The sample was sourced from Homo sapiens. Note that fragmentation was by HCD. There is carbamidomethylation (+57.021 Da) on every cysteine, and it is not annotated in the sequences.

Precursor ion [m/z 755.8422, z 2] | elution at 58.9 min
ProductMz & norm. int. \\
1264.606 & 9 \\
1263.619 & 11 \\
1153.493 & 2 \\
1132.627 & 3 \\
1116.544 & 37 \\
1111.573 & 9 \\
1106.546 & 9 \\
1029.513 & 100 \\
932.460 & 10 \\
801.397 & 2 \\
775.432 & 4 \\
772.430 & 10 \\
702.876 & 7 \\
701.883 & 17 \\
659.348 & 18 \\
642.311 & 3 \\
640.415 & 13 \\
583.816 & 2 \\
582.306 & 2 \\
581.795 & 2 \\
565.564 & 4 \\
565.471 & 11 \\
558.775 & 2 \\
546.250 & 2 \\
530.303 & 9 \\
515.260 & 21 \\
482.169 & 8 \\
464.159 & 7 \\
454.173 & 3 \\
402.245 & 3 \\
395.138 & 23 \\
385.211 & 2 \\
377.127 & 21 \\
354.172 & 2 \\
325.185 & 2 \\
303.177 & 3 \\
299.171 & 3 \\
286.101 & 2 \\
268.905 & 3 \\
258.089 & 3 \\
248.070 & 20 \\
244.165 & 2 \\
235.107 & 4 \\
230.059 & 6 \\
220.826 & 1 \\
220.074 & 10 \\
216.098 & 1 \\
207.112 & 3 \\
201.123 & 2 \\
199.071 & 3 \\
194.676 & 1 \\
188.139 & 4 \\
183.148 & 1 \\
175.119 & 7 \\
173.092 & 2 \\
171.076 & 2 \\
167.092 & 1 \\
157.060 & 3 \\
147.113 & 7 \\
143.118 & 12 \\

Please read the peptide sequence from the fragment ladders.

The neutral mass of the precursor (m/z 755.8422, 2+) is 1509.670 Da.

y ions, from the C-terminus, starting at water plus a proton (19.018):
y1 175.119: +156.101 = R
y2 303.177: +128.058 = Q
y3 402.245: +99.068 = V
y4 530.303: +128.058 = Q
y5 659.348: +129.045 = E
y6 772.430: +113.082 = L/I
y7 932.460: +160.030 = C(+57.02)
y8 1029.513: +97.053 = P
y9 1116.544: +87.031 = S
y10 1263.619: +147.075 = F
Taking the last y ion from MH+ leaves 247.06 = a gap, perhaps C(+57.02) + S

b ladder, starting at 1.007 for a proton, read from the N-terminus:
b2 248.070: +247.063 = a gap, perhaps C(+57.02) + S
b3 395.138: +147.068 = F
b4 482.169: +87.031 = S

So far the sequence reads [gap 247.063]FSPCLEQVQR, with masses in place of the unread parts. Leu and Ile weigh the same, so both are written L.

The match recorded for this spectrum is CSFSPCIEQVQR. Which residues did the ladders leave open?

247.063: C[+57.0215]S, 247.063 by calculation
The peptide's calculated mass is 1509.670 Da.

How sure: confident, 99%
Peak annotations: 175.12 is y1; 303.18 is y2; 402.25 is y3; 530.30 is y4; 659.35 is y5; 772.43 is y6; 932.46 is y7; 1029.51 is y8; 515.26 is y8++; 1116.54 is y9; 558.78 is y9++; 1263.62 is y10; 248.07 is b2; 395.14 is b3; 482.17 is b4; 230.06 is b2-H2O; 377.13 is b3-H2O; 464.16 is b4-H2O; 220.07 is a2; 454.17 is a4; 207.11 is internal-SF-CO; 235.11 is internal-SF; 258.09 is internal-PC